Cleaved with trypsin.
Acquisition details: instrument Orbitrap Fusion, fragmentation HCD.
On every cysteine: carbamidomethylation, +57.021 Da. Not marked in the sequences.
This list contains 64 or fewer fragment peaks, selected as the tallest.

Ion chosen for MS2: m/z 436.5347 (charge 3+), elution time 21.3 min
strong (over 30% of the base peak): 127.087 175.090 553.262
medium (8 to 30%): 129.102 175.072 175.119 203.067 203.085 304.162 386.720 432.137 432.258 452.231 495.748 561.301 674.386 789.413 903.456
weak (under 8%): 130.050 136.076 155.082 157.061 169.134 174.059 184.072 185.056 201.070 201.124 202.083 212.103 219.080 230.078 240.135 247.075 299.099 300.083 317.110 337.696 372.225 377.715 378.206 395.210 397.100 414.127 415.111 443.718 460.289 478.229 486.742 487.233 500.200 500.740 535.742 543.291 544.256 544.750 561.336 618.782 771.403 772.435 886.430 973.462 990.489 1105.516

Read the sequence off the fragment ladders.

Precursor neutral mass is 1306.582 Da (m/z 436.5347, charge state 3+).

Starting from water plus a proton (19.018), the y series reads from the C-terminus:
y1 175.119: +156.101 = R
y2 304.162: +129.043 = E
y3 432.258: +128.096 = K
y4 561.301: +129.043 = E
y5 674.386: +113.085 = L/I
y6 789.413: +115.027 = D
y7 903.456: +114.043 = N
y8 990.489: +87.033 = S
y9 1105.516: +115.027 = D
Mass difference, last y ion to MH+: 202.07 = maybe A + M, or D + S; order not shown

Reading, N- to C-terminus: [gap 202.07]DSNDLEKER (unresolved stretches are given as masses). Leu and Ile weigh the same, so both are written L.

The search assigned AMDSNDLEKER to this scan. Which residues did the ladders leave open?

202.07 Da is AM, whose residues add up to 202.078.
Total: 1306.582 Da calculated, 1306.582 Da from the precursor.

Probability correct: 99%
Ions assigned:
175.090 → a2
553.262 → y9(2+)
561.301 → y4
495.748 → y8(2+)
674.386 → y5
789.413 → y6
432.258 → y3
175.119 → y1
175.072 → DS-CO internal
304.162 → y2
452.231 → y7(2+)
903.456 → y7
432.137 → DSND internal
203.067 → DS internal
203.085 → b2
317.110 → DSN internal
544.256 → y9-H2O(2+)
247.075 → MD internal
544.750 → y9-NH3(2+)
395.210 → y6(2+)
886.430 → y7-NH3
618.782 → y10(2+)
202.083 → SN internal
230.078 → ND internal
990.489 → y8
185.056 → DS-H2O internal
487.233 → y8-NH3(2+)
337.696 → y5(2+)
299.099 → DSN-H2O internal
443.718 → y7-NH3(2+)
543.291 → y4-H2O
1105.516 → y9
771.403 → y6-H2O
219.080 → MD-CO internal
486.742 → y8-H2O(2+)
184.072 → SN-H2O internal
973.462 → y8-NH3